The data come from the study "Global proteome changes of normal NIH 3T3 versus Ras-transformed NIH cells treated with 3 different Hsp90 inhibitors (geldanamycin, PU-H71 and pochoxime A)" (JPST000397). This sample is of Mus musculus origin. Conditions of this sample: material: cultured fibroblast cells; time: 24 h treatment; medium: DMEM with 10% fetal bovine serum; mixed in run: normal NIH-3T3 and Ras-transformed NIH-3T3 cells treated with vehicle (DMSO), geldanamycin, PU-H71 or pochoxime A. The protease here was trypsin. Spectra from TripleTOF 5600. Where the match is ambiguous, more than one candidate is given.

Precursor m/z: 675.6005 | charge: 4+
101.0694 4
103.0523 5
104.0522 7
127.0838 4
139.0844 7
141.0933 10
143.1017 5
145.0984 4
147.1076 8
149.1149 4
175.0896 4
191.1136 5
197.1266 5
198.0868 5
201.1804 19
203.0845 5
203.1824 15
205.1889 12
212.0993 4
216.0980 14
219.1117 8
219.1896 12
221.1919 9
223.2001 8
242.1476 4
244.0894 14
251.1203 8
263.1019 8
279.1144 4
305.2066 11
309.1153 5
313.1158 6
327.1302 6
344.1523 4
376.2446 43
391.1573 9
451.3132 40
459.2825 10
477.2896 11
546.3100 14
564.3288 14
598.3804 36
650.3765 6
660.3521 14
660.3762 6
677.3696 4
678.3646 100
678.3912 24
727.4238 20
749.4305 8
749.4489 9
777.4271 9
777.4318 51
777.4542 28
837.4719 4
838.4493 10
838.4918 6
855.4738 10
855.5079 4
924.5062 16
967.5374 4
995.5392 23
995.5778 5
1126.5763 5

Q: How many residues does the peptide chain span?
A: Peptide length = 18 residues.

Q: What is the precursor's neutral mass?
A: It is 2698.373 Da, since (m/z − 1.00728) × 4 gives that value.

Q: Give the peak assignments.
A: Q immonium = 101.07, M immonium = 104.05, internal AM-CO = 175.09, internal AM = 203.08, internal FA = 219.11, internal QI = 242.15, internal DQ = 244.09, internal MF-CO = 251.12, internal FD = 263.10, internal MF = 279.11, whole tag = 305.21, internal QSQ = 344.15, b1+ = 376.24, internal FDQ = 391.16, y1+ = 451.31, b2-H2O+ = 459.28, b2+ = 477.29, b3-H2O+ = 546.31, b3+ = 564.33, y2+ = 598.38, b4-H2O+ = 660.35, b4+ = 678.36, y3+ = 727.42, b5+ = 777.43, y4-H2O+ = 837.47, y4-NH3+ = 838.45, y4+ = 855.47, b6+ = 924.51, a7+ = 967.54, b7+ = 995.54, b8+ = 1126.58

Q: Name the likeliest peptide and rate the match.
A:
1. (itraq8)-ATSNVFAMFDQSQIQEFK(itraq8), probability 99%

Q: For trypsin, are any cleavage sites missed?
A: No, none.

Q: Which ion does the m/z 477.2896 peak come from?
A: For m/z 477.2896, the assignment is b2+: the first 2 residues (AT), charge 1+.